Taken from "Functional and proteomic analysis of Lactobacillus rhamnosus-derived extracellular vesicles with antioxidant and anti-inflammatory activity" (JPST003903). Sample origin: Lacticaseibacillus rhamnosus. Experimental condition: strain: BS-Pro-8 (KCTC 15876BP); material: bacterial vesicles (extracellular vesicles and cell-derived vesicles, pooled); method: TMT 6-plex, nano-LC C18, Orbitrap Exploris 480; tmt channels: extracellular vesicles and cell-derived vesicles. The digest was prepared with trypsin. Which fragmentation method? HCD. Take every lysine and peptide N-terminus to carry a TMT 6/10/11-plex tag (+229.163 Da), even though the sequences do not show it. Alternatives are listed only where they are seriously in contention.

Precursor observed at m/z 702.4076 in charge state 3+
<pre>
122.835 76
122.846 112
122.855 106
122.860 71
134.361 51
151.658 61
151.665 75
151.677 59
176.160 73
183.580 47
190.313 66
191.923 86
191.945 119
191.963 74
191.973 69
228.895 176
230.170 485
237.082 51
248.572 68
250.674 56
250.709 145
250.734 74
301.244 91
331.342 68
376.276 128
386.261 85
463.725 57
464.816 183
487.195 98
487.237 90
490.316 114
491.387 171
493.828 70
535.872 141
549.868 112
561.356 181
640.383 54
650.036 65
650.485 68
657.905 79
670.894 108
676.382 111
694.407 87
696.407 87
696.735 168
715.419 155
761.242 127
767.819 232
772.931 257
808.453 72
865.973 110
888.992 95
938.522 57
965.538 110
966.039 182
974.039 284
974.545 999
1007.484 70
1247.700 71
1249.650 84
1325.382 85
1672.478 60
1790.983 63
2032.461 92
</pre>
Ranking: {"VIKEGLSEDDANK": "high"}
PTMs: only the fixed ones
Mass error: +1.2 ppm
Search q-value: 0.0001
Protein: Large ribosomal subunit protein bL12 (rplL, A0A2A5L7S3)
Residues: 95-107
Protein's organism: Lacticaseibacillus rhamnosus
Measured neutral mass: 2104.201 Da
Ion assignments:
<pre>
122.835 76 (unknown)
122.846 112 (unknown)
122.855 106 (unknown)
122.860 71 (unknown)
134.361 51 (unknown)
151.658 61 (unknown)
151.665 75 (unknown)
151.677 59 (unknown)
176.160 73 (unknown)
183.580 47 (unknown)
190.313 66 (unknown)
191.923 86 (unknown)
191.945 119 (unknown)
191.963 74 (unknown)
191.973 69 (unknown)
228.895 176 (unknown)
230.170 485 (cleaved tag)
237.082 51 (unknown)
248.572 68 (unknown)
250.674 56 (unknown)
250.709 145 (unknown)
250.734 74 (unknown)
301.244 91 (a1)
331.342 68 (unknown)
376.276 128 (y1)
386.261 85 (unknown)
463.725 57 (unknown)
464.816 183 (b4++)
487.195 98 (unknown)
487.237 90 (unknown)
490.316 114 (y2)
491.387 171 (unknown)
493.828 70 (unknown)
535.872 141 (unknown)
549.868 112 (b6++)
561.356 181 (y3)
640.383 54 (unknown)
650.036 65 (unknown)
650.485 68 (unknown)
657.905 79 (b8++)
670.894 108 (unknown)
676.382 111 (y4)
694.407 87 (unknown)
696.407 87 (precursor-H2O+++)
696.735 168 (precursor-NH3+++)
715.419 155 (b9++)
761.242 127 (unknown)
767.819 232 (unknown)
772.931 257 (b10++)
808.453 72 (b11++)
865.973 110 (unknown)
888.992 95 (y12++)
938.522 57 (unknown)
965.538 110 (unknown)
966.039 182 (unknown)
974.039 284 (unknown)
974.545 999 (unknown)
1007.484 70 (y7)
1247.700 71 (unknown)
1249.650 84 (unknown)
1325.382 85 (unknown)
1672.478 60 (unknown)
1790.983 63 (unknown)
2032.461 92 (unknown)
</pre>